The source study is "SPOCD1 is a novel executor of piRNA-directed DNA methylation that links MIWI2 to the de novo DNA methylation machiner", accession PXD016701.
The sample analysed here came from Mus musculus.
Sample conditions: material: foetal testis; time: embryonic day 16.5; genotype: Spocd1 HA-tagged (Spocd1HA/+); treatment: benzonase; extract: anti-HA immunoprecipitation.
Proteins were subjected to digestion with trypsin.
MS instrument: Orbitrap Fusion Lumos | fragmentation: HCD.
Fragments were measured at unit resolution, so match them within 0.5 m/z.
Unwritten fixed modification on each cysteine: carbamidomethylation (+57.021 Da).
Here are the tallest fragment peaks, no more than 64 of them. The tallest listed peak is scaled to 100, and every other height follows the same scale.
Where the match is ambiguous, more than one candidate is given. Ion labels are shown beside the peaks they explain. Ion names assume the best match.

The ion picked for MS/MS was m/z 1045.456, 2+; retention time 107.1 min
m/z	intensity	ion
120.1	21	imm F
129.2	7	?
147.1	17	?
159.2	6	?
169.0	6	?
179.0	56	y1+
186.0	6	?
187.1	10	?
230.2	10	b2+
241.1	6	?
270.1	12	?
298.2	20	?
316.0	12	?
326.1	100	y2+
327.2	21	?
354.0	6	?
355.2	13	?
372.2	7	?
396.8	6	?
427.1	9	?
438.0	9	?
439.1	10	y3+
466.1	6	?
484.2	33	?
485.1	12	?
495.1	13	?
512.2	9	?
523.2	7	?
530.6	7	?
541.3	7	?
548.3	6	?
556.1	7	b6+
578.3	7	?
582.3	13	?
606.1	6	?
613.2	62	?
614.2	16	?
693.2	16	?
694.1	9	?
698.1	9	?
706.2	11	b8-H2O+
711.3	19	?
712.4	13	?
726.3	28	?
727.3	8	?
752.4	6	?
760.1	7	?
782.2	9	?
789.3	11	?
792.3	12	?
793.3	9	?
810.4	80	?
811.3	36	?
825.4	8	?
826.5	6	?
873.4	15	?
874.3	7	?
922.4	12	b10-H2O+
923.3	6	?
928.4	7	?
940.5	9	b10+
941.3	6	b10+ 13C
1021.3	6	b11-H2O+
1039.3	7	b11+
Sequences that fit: {"TQPGDGPASEVPAEGEEIFC": 0.90}
PTMs: only the fixed ones; Bond coverage: 7 of 19; Neutral mass: 2088.897 Da